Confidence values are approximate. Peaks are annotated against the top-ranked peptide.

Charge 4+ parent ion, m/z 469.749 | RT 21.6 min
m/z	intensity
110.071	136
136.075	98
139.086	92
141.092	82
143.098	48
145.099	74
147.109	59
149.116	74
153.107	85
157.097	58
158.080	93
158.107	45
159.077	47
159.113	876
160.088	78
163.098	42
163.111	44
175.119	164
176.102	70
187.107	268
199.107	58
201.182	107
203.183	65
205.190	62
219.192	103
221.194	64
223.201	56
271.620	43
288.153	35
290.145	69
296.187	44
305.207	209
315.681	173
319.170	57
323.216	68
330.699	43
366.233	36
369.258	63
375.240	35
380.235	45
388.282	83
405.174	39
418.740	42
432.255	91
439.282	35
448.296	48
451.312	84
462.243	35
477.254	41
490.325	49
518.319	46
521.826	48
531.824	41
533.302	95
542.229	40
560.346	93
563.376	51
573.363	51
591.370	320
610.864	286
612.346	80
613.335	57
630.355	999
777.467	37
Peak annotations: 175.119 y1 | 290.145 y2 | 405.174 y3 | 542.229 y4 | 271.620 y4++ | 369.258 b1++ | 448.296 b3++ | 521.826 b4++ | 439.282 b3-H2O++ | 110.071 imm. H | 136.075 imm. Y
Shortlist:
1. (+304.21)-K(+304.21)GTFYEHDDR | probable, 90%
Modifications: an iTRAQ 8-plex tag on the N-terminus and an iTRAQ 8-plex tag on K1
Calculated monoisotopic mass: 1874.9736 Da
Share of listed intensity explained: 12%
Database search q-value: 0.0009
Source protein: Protein CASC3 (C7M84_022640, A0A3R7PET7)
Protein positions: 30-39
Taxon: Penaeus vannamei

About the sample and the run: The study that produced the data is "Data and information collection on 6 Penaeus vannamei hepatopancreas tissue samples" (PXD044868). Sample: Penaeus vannamei. Sample details: material: hepatopancreas; treatment: white spot syndrome virus infection; time: 12 h post infection. Proteins were cut into peptides with trypsin. For these measurements the instrument was Q Exactive HF.